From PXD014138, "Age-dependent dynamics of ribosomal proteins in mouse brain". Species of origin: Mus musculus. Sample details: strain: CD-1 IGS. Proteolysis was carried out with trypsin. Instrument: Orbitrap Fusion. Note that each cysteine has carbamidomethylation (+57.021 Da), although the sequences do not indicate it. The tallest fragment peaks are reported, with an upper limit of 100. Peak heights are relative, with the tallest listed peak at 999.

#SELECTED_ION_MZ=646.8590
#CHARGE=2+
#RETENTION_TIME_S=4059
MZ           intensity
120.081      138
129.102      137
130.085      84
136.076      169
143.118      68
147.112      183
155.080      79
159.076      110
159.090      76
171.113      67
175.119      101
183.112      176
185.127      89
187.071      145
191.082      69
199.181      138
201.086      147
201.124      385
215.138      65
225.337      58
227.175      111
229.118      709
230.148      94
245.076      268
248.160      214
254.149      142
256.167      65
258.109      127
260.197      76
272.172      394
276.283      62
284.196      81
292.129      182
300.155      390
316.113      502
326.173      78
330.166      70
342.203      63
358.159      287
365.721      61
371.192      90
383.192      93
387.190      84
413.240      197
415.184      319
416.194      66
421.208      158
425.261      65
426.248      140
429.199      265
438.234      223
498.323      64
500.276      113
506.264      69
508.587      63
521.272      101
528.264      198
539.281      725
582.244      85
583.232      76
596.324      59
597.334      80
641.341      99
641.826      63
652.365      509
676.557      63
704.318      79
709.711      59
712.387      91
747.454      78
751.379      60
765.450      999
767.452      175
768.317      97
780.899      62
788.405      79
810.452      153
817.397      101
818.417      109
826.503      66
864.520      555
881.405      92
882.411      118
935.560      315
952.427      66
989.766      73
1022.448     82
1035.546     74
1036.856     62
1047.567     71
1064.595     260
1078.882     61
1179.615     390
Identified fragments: y1-H2O = 129.102 | y1-NH3 = 130.085 | Y immonium = 136.076 | y1 = 147.112 | a2 = 201.124 | b2 = 229.118 | int AIA = 256.167 | a3 = 330.166 | b3 = 358.159 | b9-H2O++ = 500.276 | b7 = 818.417 | y8 = 935.560 | y9-NH3 = 1047.567 | y9 = 1064.595 | y10 = 1179.615
Interpretation: LDEYIAIAKEK
Probability: 95%
Other possibilities: -
Mods: none; Precursor mass error: +0.8 ppm; Matched intensity: 22%; Bonds covered: 5 of 10; Observed mass: 1291.703 Da; Order taken from the database: Y4-I7, A8-E10